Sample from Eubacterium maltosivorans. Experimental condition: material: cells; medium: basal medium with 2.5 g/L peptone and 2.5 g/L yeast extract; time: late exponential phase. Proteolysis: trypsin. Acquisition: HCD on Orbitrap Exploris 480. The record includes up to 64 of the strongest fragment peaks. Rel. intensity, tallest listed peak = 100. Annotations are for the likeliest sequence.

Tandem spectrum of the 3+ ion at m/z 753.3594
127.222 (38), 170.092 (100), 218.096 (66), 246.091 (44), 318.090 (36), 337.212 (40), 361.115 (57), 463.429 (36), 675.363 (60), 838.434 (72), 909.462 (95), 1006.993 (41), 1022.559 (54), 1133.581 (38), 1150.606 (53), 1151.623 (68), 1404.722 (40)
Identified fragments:
mz,ion
218.096,a2
246.091,b2
361.115,b3
675.363,y6
838.434,y7
909.462,y8
1006.993,y18^2
1022.559,y9
1133.581,y10-NH3
1150.606,y10
Best hit: NMDVDGYEAIQLAYGDVKEK
Conf.: 0.90
Runners-up: none
Calculated monoisotopic mass: 2257.0573 Da
Mass error: -0.4 ppm
Share of listed intensity explained: 62%
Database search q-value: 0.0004
From protein: Large ribosomal subunit protein uL3 (rplC, A0A4P9C888)
Location: 40-59
Protein's organism: Eubacterium maltosivorans
Neutral mass: 2257.056 Da
Order taken from the database: N1-M2, V4-I10, G15-K20